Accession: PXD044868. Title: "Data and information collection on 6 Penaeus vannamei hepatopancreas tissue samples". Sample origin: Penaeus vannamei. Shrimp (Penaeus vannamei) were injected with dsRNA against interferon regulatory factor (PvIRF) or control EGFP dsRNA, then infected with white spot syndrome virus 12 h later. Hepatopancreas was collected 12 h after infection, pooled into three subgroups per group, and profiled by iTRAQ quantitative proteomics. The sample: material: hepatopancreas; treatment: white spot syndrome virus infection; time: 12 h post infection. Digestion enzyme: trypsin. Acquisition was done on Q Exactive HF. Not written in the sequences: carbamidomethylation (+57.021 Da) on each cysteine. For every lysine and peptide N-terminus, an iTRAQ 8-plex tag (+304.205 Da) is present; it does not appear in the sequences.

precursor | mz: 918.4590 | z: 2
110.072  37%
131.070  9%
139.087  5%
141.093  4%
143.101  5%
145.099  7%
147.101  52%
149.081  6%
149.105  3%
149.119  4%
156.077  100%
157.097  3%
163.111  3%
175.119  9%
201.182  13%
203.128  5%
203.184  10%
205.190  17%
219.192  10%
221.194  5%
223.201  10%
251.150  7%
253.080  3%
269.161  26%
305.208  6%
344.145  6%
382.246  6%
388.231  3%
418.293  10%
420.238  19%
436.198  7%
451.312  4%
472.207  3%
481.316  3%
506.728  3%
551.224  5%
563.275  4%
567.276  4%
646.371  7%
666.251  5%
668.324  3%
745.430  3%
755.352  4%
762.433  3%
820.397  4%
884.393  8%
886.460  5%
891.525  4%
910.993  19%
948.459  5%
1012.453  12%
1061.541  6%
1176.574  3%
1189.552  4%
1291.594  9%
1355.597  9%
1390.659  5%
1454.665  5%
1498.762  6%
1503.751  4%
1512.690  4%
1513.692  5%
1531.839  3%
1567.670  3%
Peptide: DM(+15.99)TSEQLDDVLLH (prob. 0.99)
PTMs: oxidation on M2
Elemental formula: C70[13C]7H126N19[15N]O29S
Monoisotopic mass: 1834.8925 Da
Bonds covered: 10 of 12
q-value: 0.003
Precursor neutral mass: 1834.903 Da
Order not fixed by the main ion series: L7-D9
Explained peaks: 110.07 -> H immonium; 156.08 -> y1; 251.15 -> y2-H2O; 269.16 -> y2; 344.15 -> internal LDD; 382.25 -> y3; 420.24 -> b1; 472.21 -> internal QLDD; 481.32 -> y4; 567.28 -> b2; 668.32 -> b3; 755.35 -> b4; 820.40 -> b5-CH4SO; 884.39 -> b5; 886.46 -> precursor-CH4SO^2; 948.46 -> b6-CH4SO; 1012.45 -> b6; 1061.54 -> b7-CH4SO; 1176.57 -> b8-CH4SO; 1291.59 -> b9-CH4SO; 1355.60 -> b9; 1390.66 -> b10-CH4SO; 1454.67 -> b10; 1503.75 -> b11-CH4SO